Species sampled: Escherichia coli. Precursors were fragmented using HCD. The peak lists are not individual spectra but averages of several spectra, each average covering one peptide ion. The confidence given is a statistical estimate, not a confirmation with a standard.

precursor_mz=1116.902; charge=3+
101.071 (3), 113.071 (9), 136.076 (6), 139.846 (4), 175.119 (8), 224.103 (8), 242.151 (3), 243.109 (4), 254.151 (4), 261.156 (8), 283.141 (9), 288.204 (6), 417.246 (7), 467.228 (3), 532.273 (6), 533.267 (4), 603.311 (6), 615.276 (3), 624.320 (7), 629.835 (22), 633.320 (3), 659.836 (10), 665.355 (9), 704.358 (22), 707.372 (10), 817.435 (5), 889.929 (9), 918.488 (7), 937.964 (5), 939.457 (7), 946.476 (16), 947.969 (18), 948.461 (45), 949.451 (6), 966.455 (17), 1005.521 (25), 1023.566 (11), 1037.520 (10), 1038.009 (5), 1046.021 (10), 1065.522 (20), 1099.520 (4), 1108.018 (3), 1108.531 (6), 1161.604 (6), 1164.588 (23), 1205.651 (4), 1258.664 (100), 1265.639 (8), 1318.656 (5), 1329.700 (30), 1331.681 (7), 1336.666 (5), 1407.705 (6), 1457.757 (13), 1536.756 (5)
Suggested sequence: TPVSHDDTIVVTAAEQNLQAPGVSTITADEIR - 99%
Modifications: none
Monoisotopic mass: 3347.6845 Da
Bond coverage: 21 of 31
Protein: Ferrienterobactin receptor (fepA, P05825)
Protein positions: 28-59
Species: Escherichia coli
Order taken from the database: T1-I9, Q16-N17, G22-V23
Interpreted peaks: y12 at 1258.664, y13 at 1329.700, y9 at 1005.521, b11 at 1164.588, y6 at 704.358, y12 2+ at 629.835, b10 at 1065.522, b9 at 966.455, b18 2+ at 946.476, y14 at 1457.757, b20 2+ at 1046.021, b13-H2O 2+ at 659.836, a10 at 1037.520, b17 2+ at 889.929, y13 2+ at 665.355, y1 at 175.119, b12 at 1265.639, b12-H2O 2+ at 624.320, y8 at 918.488, y3 at 417.246, y2 at 288.204, b14 at 1407.705, y5 at 603.311, y11 at 1161.604, y4 at 532.273, b18-NH3 2+ at 937.964, y7 at 817.435, b13 at 1336.666, b15 at 1536.756, b13-H2O at 1318.656, b10 2+ at 533.267, internal-PGV at 254.151, internal-QN at 243.109, imm(Q) at 101.071, internal-LQ at 242.151, b12 2+ at 633.320